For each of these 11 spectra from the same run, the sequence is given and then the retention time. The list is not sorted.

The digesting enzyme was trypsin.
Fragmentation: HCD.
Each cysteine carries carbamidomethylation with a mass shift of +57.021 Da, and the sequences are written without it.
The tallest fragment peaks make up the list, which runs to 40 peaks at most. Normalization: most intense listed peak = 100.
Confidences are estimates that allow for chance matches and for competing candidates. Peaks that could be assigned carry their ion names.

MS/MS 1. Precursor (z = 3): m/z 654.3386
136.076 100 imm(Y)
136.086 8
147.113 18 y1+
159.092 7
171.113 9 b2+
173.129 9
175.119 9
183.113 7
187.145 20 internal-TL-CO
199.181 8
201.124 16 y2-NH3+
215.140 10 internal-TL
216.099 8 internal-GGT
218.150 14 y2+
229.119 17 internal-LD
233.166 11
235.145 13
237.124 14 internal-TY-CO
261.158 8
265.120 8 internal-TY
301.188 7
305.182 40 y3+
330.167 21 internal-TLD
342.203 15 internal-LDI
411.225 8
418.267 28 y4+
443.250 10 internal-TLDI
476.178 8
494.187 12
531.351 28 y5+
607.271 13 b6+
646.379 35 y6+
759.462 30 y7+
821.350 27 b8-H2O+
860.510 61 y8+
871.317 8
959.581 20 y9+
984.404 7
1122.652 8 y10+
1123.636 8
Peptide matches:
  IGGTYDMTYVTLDILSAK, almost certain, 99%
Retention time: 79.8 min

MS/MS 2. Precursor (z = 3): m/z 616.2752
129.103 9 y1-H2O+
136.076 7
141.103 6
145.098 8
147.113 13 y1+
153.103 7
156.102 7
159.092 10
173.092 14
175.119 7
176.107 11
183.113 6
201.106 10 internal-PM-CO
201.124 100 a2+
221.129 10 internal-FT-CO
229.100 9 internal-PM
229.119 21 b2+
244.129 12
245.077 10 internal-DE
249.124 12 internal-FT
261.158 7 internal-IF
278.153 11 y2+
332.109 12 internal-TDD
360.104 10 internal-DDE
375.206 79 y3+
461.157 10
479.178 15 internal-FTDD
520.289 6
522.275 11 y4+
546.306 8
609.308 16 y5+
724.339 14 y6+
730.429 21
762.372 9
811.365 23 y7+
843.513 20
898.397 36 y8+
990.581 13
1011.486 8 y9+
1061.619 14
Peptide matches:
  DIFTDDELSSDSFPMK, almost certain, 99%
Retention time: 65.7 min

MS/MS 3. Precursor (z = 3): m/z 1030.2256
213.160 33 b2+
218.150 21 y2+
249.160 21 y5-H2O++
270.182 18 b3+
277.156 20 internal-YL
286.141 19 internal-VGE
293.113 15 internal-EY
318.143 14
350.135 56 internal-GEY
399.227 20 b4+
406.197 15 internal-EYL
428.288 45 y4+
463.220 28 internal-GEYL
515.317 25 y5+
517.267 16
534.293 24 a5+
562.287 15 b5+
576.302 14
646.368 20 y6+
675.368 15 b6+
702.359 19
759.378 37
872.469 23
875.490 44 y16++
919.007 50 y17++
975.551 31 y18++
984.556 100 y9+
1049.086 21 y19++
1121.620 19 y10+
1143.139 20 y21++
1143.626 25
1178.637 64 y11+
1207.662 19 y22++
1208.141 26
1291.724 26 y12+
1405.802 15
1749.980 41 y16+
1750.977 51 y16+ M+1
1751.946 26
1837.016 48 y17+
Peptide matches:
  LVGEYLESTFISPTFLIGHPQIMSPLAK, almost certain, 99%
Retention time: 85.6 min

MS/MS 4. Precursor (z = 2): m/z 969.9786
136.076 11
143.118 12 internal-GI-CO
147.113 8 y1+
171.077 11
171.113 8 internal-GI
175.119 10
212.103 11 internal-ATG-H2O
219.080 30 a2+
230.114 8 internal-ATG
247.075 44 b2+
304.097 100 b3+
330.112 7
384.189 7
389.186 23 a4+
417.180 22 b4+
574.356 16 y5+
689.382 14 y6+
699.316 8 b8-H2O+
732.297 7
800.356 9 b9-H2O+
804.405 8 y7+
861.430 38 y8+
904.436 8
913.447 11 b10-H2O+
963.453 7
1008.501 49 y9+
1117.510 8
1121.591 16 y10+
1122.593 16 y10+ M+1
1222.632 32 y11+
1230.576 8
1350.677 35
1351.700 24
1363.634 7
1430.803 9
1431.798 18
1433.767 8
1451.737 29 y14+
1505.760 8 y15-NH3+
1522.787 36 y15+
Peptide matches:
  DMGIATGATIFGDDSNLIK, almost certain, 99%
Retention time: 70.6 min

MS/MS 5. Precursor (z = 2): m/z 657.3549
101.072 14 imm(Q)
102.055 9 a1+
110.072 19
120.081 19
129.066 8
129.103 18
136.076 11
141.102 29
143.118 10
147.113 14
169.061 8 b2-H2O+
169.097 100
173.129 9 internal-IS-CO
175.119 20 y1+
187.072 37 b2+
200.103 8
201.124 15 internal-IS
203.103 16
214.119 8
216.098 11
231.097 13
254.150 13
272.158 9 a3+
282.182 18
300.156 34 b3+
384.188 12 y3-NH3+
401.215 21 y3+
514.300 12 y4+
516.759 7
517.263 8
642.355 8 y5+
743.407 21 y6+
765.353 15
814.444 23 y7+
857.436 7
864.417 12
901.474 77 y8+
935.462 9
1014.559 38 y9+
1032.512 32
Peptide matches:
  EGIISATQLPER, highly likely, 90%
Retention time: 38.6 min

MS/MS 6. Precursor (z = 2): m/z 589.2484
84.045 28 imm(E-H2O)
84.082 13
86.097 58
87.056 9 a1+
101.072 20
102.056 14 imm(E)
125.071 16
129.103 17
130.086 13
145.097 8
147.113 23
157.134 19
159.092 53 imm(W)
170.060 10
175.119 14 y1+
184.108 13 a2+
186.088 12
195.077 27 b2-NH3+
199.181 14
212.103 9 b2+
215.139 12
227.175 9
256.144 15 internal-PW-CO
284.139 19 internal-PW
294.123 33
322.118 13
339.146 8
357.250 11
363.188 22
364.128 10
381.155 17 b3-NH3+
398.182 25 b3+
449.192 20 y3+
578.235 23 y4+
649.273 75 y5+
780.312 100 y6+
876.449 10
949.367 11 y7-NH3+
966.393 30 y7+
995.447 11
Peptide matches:
  NPWMAENCR, almost certain, 99%
Retention time: 25.4 min

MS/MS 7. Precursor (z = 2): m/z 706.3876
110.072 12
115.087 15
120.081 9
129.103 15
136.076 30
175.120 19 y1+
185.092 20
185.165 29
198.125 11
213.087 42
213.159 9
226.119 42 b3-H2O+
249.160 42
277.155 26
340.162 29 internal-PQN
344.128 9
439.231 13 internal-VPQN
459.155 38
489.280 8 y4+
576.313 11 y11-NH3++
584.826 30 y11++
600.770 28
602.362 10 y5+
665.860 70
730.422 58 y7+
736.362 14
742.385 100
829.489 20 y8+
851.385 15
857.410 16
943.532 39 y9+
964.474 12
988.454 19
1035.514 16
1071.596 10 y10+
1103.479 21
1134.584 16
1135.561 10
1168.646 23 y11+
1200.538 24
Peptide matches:
  SGVPQNVGALTVNR, almost certain, 99%
Probably co-isolated: IVPDMDPEQVNR [z=2] - 213.159 -> b2+ | 742.385 -> y6+ | 857.410 -> y7+ | 988.454 -> y8+ | 1103.479 -> y9+ | 1200.538 -> y10+
Retention time: 33.8 min

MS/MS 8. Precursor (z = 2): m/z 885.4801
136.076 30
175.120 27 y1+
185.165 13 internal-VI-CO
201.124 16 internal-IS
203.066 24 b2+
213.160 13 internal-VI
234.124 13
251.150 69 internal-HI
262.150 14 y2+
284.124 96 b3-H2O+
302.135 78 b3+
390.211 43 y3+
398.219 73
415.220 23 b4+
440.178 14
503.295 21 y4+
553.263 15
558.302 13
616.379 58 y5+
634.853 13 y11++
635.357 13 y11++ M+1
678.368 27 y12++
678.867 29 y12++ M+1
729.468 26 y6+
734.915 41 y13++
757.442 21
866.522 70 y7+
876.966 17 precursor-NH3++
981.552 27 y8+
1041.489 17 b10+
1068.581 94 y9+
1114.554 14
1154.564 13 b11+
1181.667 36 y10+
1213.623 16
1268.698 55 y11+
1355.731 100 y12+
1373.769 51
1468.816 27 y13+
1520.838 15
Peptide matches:
  DSVISSISDHILIQSR, almost certain, 99%
Retention time: 63.6 min

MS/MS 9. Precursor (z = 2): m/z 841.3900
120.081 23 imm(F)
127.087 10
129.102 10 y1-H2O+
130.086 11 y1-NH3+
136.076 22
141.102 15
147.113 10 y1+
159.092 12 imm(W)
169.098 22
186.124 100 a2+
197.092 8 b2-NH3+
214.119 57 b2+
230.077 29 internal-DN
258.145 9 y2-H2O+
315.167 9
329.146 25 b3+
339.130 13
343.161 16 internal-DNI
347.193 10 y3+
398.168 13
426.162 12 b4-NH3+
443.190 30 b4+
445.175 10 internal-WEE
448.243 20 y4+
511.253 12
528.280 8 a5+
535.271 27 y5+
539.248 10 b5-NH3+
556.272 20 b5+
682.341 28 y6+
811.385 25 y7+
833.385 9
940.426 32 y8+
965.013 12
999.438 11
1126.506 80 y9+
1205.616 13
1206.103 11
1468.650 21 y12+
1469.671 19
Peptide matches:
  NVDNIWEEFSTAEK, almost certain, 99%
Retention time: 65.7 min

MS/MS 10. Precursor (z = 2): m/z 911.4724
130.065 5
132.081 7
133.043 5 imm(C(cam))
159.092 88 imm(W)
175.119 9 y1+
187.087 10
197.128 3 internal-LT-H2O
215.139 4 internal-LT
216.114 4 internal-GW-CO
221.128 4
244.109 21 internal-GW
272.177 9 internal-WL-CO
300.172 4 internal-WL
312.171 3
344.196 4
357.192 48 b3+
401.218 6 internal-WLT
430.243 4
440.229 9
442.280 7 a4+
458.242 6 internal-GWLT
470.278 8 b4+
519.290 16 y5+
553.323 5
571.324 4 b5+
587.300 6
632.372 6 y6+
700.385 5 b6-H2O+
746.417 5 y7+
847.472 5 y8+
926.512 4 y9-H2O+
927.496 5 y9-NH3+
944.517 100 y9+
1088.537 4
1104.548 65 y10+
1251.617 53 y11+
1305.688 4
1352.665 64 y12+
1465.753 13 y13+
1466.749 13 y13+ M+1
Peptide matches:
  LGWLTFCPTNLGSTVR, almost certain, 99%
Retention time: 71.2 min

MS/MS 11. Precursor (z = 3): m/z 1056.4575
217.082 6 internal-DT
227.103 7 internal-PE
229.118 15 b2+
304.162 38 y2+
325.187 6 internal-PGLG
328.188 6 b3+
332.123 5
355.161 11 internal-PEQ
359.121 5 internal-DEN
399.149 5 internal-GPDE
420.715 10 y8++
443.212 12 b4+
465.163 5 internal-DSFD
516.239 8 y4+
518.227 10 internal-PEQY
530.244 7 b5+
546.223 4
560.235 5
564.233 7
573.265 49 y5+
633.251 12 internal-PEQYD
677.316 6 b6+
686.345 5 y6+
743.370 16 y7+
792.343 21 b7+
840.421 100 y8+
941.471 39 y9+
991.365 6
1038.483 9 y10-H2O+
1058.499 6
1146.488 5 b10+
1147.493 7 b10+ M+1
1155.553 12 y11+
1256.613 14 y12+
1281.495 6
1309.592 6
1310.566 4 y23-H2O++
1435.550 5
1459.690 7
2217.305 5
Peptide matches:
  LDVDSFDPEQYDENDETVDTPGLGPDER, almost certain, 99%
Retention time: 62.8 min